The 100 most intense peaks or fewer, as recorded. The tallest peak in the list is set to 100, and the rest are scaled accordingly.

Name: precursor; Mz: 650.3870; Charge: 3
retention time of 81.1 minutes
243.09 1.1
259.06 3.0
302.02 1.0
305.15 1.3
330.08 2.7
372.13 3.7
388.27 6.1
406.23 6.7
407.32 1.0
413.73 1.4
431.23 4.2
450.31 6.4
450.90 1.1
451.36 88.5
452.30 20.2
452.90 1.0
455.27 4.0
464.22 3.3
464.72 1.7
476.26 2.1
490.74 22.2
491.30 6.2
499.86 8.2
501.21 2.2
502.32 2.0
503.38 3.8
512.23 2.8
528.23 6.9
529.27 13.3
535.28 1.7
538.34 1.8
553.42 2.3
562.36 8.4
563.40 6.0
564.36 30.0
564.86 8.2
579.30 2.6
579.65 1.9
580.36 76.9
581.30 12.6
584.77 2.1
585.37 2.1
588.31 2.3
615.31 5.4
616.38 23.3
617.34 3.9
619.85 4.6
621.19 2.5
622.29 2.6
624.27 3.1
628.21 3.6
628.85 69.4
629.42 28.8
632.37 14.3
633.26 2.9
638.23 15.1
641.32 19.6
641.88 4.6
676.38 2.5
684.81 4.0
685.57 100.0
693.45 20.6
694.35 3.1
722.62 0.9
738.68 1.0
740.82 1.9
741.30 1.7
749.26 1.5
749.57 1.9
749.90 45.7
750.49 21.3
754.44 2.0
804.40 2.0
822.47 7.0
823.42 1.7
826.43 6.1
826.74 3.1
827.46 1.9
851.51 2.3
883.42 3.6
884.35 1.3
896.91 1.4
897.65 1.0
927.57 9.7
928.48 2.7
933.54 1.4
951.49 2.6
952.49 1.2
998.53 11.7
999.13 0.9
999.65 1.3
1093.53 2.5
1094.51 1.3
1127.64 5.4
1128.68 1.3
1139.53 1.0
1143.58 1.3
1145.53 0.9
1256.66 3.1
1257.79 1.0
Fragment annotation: b1 406.23, b1 M+1 407.32, y1 451.36, y1 M+1 452.30, b6-H2O(2+) 455.27, y5(2+) 476.26, b7-H2O(2+) 490.74, b7(2+) 499.86, b2 503.38, y7(2+) or y2-H2O 562.36, b8(2+) 564.36, y2 580.36, y2 M+1 581.30, a3 588.31, b3 616.38, b3 M+1 617.34, b9-H2O(2+) 619.85, b9(2+) 628.85, b10(2+) 685.57, y3 693.45, y3 M+1 694.35, b11(2+) 749.90, y4 822.47, y4 M+1 823.42, b5 826.43, b6 927.57, b6 M+1 928.48, y5 951.49, y5 M+1 952.49, b7 998.53, b8 1127.64, b8 M+1 1128.68, b9 1256.66, b9 M+1 1257.79
Peptide: (+304.21)-TPLPLTAEELEK(+304.21) (confident)
Elemental formula: C76[13C]14H151N15[15N]4O27
Calculated monoisotopic mass: 1948.1378 Da
Explained intensity: 69%
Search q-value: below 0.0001
Protein: Pantothenate kinase (coaA, A0A291QDS0)
Location: 40-51
Organism: Streptomyces formicae

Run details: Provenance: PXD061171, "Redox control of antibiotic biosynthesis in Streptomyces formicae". Source species: Streptomyces formicae. Recorded for this sample: material: whole-cell biomass; medium: SFM agar; time: 5 days growth. For digestion, trypsin was used. MS instrument: Orbitrap Eclipse | fragmentation: CID. MS2 resolution: low (0.5 m/z tolerance).